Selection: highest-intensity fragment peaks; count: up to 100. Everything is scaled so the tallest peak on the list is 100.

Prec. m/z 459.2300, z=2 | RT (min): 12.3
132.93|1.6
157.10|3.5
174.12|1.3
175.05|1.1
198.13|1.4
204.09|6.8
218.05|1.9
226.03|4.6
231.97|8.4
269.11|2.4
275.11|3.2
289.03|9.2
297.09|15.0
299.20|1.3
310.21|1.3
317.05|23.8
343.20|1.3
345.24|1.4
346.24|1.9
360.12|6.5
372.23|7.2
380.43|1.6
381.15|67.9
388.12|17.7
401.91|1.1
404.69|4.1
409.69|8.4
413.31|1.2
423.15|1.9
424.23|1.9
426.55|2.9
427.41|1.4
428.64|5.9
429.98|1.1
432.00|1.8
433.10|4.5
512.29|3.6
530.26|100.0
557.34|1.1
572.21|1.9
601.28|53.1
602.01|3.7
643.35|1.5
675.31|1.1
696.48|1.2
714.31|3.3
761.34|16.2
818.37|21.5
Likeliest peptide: VGC[Carbamidomethyl]APSAAGK (prob. 99%)
PTMs: carbamidomethylation on C3 | Molecular formula: C37H64N12O13S | Matched intensity: 82% | Cleavages seen: 7 of 9 | Order not shown by the fragments: S6-A7, G9-K10
Explained peaks: 204.09 [y_2], 275.11 [y_3], 433.10 [y_5], 530.26 [y_6], 601.28 [y_7], 761.34 [y_8], 381.15 [y_8++], 818.37 [y_9], 409.69 [y_9++], 157.10 [b_2], 317.05 [b_3], 388.12 [b_4], 714.31 [b_8], 512.29 [y_6-H2O], 372.23 [y_8-H2O++], 289.03 [a_3], 360.12 [a_4]

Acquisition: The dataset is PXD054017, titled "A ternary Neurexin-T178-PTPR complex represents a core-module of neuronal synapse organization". Species listed for the study: Mus musculus and Rattus norvegicus. Recorded for this sample: material: brain membrane fraction; treatment: affinity purification with anti-NRX1-3; method: Orbitrap Elite, CID top10. Enzyme used for proteolysis: trypsin. Fragment ions were generated by CID. Fragments were measured at unit resolution, so match them within 0.5 m/z.